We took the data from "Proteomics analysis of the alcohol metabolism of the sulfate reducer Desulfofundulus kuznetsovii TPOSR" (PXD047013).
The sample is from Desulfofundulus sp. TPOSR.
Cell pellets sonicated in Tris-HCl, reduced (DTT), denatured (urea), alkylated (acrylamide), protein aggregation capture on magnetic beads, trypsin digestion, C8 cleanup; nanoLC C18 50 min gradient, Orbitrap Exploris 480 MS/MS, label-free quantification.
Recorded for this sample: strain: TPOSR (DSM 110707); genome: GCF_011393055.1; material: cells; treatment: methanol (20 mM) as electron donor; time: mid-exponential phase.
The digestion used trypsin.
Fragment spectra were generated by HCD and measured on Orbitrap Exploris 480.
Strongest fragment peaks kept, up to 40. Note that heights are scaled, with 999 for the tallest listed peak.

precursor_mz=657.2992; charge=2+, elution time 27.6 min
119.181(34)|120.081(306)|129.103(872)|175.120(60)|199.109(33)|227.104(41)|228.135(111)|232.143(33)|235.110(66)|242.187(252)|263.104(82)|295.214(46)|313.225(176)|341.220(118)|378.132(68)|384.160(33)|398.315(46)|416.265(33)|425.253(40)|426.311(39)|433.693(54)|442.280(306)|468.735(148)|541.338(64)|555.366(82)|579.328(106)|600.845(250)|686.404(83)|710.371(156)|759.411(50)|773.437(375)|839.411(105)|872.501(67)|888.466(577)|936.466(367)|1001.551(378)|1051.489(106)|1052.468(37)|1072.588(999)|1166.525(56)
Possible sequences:
1) FDDPEMYQLR [0.99]
Mods: none
Elemental formula: C58H84N14O19S
Calculated monoisotopic mass: 1312.5758 Da
Error: +6.1 ppm
Cleavages seen: 8 of 9
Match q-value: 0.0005
Precursor neutral mass: 1312.584 Da
Termini: one end was not made by the enzyme
Order taken from the database: Q8-L9
Peak annotations: 120.081 [F immonium]; 175.120 [y1]; 235.110 [a2]; 263.104 [b2]; 378.132 [b3]; 416.265 [y3]; 468.735 [y7++]; 579.328 [y4]; 710.371 [y5]; 839.411 [y6]; 936.466 [y7]; 1051.489 [y8]; 1166.525 [y9]